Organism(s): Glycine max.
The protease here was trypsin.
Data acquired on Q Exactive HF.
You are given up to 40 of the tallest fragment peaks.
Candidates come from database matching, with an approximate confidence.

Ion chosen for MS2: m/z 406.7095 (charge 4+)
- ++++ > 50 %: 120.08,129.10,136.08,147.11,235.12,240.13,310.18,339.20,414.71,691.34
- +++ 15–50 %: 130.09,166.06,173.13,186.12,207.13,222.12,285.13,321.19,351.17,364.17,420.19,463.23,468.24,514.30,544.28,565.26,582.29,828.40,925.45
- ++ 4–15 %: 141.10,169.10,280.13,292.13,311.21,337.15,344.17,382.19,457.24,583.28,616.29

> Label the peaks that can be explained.
y1 147.11 | y2 310.18 | y3 457.24 | y4 544.28 | y5 691.34 | y6 828.40 | y6++ 414.71 | y7 925.45 | y7++ 463.23 | y1-H2O 129.10 | y1-NH3 130.09 | b2-H2O 240.13 | b3-H2O 339.20 | b4-H2O 468.24 | b4-NH3++ 235.12 | b5-H2O 582.29 | int(HF) 285.13 | int(PHF) 382.19 | int(PHFSF) 616.29 | Imm-F 120.08 | Imm-Y 136.08

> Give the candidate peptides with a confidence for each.
EKVENVPHFSFYK 0.99

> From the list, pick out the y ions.
y1, y2, y3, y4, y5, y6 and y7.

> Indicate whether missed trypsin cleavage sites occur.
Cleavage was missed after K2, for a total of 1.

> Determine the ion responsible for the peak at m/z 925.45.
The identity of the m/z 925.45 peak is y7: the last 7 residues (PHFSFYK), charge 1+.

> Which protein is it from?
Thioredoxin domain-containing protein (LOC100814030, A0A0R4J537), residues 136 to 148 (not unique: other genes encoding it, 1).